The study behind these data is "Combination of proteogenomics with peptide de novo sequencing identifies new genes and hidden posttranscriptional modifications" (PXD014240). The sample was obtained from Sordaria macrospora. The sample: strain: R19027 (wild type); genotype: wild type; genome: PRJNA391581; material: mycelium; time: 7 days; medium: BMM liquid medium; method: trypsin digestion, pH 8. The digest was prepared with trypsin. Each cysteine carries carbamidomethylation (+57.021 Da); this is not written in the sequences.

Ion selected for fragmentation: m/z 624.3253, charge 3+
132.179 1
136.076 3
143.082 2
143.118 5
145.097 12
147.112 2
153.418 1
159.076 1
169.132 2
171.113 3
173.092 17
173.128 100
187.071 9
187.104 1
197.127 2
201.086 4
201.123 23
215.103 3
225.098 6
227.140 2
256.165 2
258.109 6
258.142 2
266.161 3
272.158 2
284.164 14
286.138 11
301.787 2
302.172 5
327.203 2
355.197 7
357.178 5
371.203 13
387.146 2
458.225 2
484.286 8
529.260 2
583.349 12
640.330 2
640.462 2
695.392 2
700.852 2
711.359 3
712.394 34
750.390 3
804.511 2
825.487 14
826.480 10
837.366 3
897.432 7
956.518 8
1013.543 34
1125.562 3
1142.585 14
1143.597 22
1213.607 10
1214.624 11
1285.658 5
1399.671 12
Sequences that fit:
- SLTAVDAAEGMIEVLSHK (confident)
PTMs: none
Chemical formula: C80H135N21O28S
Monoisotopic mass: 1869.9506 Da
Share of listed intensity explained: 83%
Bond coverage: 13 of 17
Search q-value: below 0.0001
Taxon: Sordaria macrospora
Observed mass: 1869.954 Da
Stretches of unproven order: S1-L2, A4-V5, D6-A7, S16-H17
Explained peaks: 147.11 (y1); 371.20 (y3); 484.29 (y4); 583.35 (y5); 712.39 (y6); 825.49 (y7); 956.52 (y8); 1013.54 (y9); 1142.59 (y10); 1213.61 (y11); 1399.67 (y13); 201.12 (b2); 302.17 (b3); 266.16 (y2-H2O); 1125.56 (y10-NH3); 284.16 (b3-H2O); 355.20 (b4-H2O); 640.33 (b7-H2O); 711.36 (b8-H2O); 897.43 (b10-H2O); 173.13 (a2); 143.08 (internal AA); 143.12 (internal AV-CO); 145.10 (internal TA-CO); 159.08 (internal DA-CO); 171.11 (internal AV); 173.09 (internal TA); 187.07 (internal DA); 201.09 (internal AE); 215.10 (internal VD); 225.10 (internal SH); 258.11 (internal DAA); 272.16 (internal TAV); 286.14 (internal AVD); 357.18 (internal AVDA)